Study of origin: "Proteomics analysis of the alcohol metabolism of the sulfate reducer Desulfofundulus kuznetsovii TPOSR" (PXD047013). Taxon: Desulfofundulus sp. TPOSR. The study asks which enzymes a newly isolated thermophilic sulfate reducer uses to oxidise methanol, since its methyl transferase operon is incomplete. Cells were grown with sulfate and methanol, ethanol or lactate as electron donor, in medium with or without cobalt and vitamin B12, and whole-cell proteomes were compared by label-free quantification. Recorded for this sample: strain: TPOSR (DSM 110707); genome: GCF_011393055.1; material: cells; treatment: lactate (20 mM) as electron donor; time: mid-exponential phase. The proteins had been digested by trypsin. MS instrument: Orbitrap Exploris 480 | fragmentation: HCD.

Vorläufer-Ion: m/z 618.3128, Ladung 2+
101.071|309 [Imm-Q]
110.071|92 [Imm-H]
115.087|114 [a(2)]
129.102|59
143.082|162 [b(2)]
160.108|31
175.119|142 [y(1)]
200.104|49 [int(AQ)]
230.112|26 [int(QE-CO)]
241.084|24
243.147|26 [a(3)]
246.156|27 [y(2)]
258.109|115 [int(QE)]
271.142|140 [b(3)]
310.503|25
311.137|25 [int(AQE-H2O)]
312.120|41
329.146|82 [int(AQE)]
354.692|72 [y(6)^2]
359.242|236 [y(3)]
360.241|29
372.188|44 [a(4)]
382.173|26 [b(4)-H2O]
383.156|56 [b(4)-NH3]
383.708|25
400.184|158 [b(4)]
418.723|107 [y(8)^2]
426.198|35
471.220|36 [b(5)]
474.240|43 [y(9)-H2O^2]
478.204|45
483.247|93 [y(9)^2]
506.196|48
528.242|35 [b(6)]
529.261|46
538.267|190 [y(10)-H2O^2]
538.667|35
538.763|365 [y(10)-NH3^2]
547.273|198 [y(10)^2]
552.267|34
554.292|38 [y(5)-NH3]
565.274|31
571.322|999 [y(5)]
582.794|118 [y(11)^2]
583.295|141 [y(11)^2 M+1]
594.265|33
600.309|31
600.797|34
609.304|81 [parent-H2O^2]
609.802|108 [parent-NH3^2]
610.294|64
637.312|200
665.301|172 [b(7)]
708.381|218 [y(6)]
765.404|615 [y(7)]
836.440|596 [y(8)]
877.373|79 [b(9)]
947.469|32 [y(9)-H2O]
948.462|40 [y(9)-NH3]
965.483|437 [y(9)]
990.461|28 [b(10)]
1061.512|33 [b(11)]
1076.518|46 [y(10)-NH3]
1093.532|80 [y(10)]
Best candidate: AAQEAGHPDLAR (prob. 99%)
Mods: none; Intensity explained: 89%; Backbone bonds with an ion: 10 of 11; Protein: DNA helicase/exodeoxyribonuclease V, subunit B (SAMN02745219_01957, A0A1M6HA41); Location: 515-526; Observed mass: 1234.611 Da; Order not fixed by the main ion series: P8-D9